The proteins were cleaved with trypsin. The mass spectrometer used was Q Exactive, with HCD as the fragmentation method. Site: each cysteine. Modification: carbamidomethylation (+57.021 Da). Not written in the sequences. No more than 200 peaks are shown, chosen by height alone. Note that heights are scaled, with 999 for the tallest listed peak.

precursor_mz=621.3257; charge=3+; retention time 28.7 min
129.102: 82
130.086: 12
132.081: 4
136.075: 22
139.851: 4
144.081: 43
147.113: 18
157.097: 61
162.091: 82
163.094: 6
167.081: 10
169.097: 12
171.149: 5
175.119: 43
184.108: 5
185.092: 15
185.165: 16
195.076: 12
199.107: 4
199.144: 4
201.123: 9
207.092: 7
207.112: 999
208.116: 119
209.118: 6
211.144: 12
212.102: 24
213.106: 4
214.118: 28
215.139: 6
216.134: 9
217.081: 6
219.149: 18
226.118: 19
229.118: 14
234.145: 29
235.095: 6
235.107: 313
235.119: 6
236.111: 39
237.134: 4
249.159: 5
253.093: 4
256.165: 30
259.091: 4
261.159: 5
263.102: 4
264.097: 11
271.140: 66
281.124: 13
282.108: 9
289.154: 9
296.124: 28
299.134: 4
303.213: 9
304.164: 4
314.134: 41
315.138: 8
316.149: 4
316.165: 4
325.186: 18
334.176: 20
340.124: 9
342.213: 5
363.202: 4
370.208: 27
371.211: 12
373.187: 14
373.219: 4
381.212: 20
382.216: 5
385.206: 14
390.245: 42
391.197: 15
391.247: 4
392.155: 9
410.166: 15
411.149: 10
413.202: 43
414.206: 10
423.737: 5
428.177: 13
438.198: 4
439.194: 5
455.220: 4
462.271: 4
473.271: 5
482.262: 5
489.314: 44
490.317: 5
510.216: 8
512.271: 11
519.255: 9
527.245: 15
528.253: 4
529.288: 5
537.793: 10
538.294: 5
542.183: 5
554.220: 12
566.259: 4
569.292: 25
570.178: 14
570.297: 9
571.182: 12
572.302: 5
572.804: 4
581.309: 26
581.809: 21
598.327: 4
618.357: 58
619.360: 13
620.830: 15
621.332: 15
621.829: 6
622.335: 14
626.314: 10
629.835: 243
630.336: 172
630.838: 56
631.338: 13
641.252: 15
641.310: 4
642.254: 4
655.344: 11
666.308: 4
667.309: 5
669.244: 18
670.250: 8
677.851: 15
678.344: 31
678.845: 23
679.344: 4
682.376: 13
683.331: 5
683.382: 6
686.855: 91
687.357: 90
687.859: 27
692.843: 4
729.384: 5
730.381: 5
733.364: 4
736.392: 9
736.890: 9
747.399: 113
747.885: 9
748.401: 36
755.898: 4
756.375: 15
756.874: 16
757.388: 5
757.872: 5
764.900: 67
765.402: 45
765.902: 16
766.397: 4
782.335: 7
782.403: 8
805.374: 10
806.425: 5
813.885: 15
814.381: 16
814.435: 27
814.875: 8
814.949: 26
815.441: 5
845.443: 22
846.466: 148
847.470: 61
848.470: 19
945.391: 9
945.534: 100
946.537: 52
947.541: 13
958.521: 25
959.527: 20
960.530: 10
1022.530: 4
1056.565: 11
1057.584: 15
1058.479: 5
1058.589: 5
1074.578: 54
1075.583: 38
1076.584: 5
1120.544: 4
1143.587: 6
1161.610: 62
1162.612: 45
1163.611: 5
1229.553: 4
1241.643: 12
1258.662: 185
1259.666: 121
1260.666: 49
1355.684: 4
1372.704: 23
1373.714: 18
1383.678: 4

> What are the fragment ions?
175.119 [y1 +R]; 303.213 [y2 +K]; 390.245 [y3 +S]; 489.314 [y4 +V]; 618.357 [y5 +E]; 747.399 [y6 +E]; 846.466 [y7 +V]; 423.737 [y7++]; 945.534 [y8 +V]; 473.271 [y8++]; 1074.578 [y9 +E]; 537.793 [y9++]; 1161.610 [y10 +S]; 581.309 [y10++]; 1258.662 [y11 +P]; 629.835 [y11++]; 1372.704 [y12 +N]; 686.855 [y12++]; 736.392 [y13++ +V]; 764.900 [y14++ +G]; 814.435 [y15++ +V]; 235.107 [b2 +SF]; 334.176 [b3 +V]; 391.197 [b4 +G]; 373.219 [y3-NH3]; 729.384 [y6-H2O]; 1056.565 [y9-H2O]; 572.302 [y10-H2O++]; 1241.643 [y11-NH3]; 1355.684 [y12-NH3]; 677.851 [y12-H2O++]; 678.344 [y12-NH3++]; 755.898 [y14-H2O++]; 316.165 [b3-H2O]; 373.187 [b4-H2O]; 207.112 [a2]; 363.202 [a4]; 129.102 [internal-VG-CO]; 157.097 [internal-VG]; 167.081 [internal-PS-H2O]; 171.149 [internal-VV-CO]; 184.108 [internal-NP-CO]; 185.092 [internal-PS]; 199.144 [internal-VV]; 201.123 [internal-EV-CO]; 212.102 [internal-NP]; 214.118 [internal-VN]; 216.134 [internal-SK]; 217.081 [internal-SE]; 229.118 [internal-EV]; 256.165 [internal-VGV]; 259.091 [internal-EE]; 271.140 [internal-GVN]; 281.124 [internal-NPS-H2O]; 296.124 [internal-PSE-H2O]; 299.134 [internal-NPS]; 304.164 [internal-FVG]; 314.134 [internal-PSE]; 316.149 [internal-SEV]; 370.208 [internal-VGVN]; 413.202 [internal-PSEV]; 428.177 [internal-NPSE]; 512.271 [internal-PSEVV]; 641.310 [internal-PSEVVE]; 208.116 [a2 M+1]; 209.118 [a2 M+2]; 213.106 [internal-NP M+1]; 236.111 [b2 M+1]; 315.138 [internal-PSE M+1]; 371.211 [internal-VGVN M+1]; 391.247 [y3 M+1]; 414.206 [internal-PSEV M+1]; 490.317 [y4 M+1]; 538.294 [y9++ M+1]; 572.804 [y10-H2O++ M+1]; 581.809 [y10++ M+1]; 619.360 [y5 M+1]; 630.336 [y11++ M+1]; 630.838 [y11++ M+2]; 631.338 [y11++ M+3]; 678.845 [y12-NH3++ M+1]; 679.344 [y12-NH3++ M+2]; 687.357 [y12++ M+1]; 687.859 [y12++ M+2]; 730.381 [y6-H2O M+1]; 736.890 [y13++ M+1]; 748.401 [y6 M+1]; 765.402 [y14++ M+1]; 765.902 [y14++ M+2]; 766.397 [y14++ M+3]; 847.470 [y7 M+1]; 848.470 [y7 M+2]; 946.537 [y8 M+1]; 947.541 [y8 M+2]; 1075.583 [y9 M+1]; 1076.584 [y9 M+2]; 1162.612 [y10 M+1]; 1163.611 [y10 M+2]; 1259.666 [y11 M+1]; 1260.666 [y11 M+2]; 1373.714 [y12 M+1]

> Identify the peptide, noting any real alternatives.
SFVGVNPSEVVEEVSKR
Confidence in the match: 99%